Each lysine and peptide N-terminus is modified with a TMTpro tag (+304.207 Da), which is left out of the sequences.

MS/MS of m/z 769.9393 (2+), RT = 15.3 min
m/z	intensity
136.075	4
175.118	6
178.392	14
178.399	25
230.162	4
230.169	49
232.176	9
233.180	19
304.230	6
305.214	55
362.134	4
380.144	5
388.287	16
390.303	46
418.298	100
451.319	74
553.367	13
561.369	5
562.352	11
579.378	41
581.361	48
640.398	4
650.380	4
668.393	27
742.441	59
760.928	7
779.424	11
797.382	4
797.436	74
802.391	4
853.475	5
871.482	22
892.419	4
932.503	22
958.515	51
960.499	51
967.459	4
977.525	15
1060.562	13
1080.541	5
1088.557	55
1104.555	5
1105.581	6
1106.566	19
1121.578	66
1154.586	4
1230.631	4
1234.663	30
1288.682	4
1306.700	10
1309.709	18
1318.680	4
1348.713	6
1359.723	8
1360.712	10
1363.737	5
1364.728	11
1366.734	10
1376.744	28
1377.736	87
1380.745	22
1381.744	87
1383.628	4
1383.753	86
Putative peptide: LYSEYQK (99%)
Modified residues: only the fixed ones; Molecular formula: C59[13C]14H113N11[15N]4O20; Monoisotopic mass: 1537.8637 Da; Error: +0.2 ppm; Backbone bonds with an ion: 6 of 6; Protein match: ARS-binding factor 2, mitochondrial (ABF2, Q02486); Organism: Saccharomyces cerevisiae; Observed mass: 1537.864 Da; Order not shown by the fragments: none
Peak annotations:
136.075  immonium Y
305.214  tag ion
362.134  int. YSE-H2O
380.144  int. YSE
390.303  a_1
418.298  b_1
451.319  y_1
553.367  a_2
561.369  y_2-H2O
562.352  y_2-NH3
579.378  y_2
581.361  b_2
640.398  a_3
650.380  b_3-H2O
668.393  b_3
742.441  y_3
760.928  precursor-H2O²⁺
779.424  b_4-H2O
797.436  b_4
853.475  y_4-H2O
871.482  y_4
932.503  a_5
958.515  y_5
960.499  b_5
1060.562  a_6
1088.557  b_6
1104.555  y_6-NH3
1121.578  y_6

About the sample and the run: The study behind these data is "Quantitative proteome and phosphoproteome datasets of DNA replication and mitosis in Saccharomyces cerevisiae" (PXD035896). The sample was taken from Saccharomyces cerevisiae. The protein sample was treated with trypsin for digestion. Note that fragmentation was by HCD.